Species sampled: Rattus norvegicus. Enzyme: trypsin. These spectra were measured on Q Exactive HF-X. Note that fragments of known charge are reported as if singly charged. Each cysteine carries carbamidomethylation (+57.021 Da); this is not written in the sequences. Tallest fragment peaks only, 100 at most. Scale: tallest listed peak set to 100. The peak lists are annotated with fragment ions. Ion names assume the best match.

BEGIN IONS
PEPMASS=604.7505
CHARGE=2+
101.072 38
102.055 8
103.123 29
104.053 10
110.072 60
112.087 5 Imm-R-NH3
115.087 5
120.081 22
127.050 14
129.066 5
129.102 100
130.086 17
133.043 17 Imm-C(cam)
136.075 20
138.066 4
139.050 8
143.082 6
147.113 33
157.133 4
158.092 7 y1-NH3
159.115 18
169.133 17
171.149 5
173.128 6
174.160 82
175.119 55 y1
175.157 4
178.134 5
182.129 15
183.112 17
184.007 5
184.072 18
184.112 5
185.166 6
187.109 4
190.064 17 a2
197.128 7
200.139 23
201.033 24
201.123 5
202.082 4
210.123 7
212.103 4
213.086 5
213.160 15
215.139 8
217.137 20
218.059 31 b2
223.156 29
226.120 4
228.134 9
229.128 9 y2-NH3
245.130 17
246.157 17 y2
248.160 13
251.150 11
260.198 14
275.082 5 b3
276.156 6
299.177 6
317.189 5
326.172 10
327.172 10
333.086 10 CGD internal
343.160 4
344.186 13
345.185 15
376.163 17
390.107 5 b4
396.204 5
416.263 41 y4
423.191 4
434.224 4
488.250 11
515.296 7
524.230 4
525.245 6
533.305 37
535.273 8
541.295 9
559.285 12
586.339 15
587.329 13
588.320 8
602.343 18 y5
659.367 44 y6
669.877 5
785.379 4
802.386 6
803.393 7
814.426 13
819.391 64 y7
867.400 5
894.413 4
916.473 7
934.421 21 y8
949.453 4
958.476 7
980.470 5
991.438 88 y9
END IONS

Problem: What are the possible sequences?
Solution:
  GCGDCGWGLAR 0.99

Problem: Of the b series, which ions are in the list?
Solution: b2, b3 and b4.

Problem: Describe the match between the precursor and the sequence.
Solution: By calculation the m/z is 604.7504, which means an error of +0.2 ppm.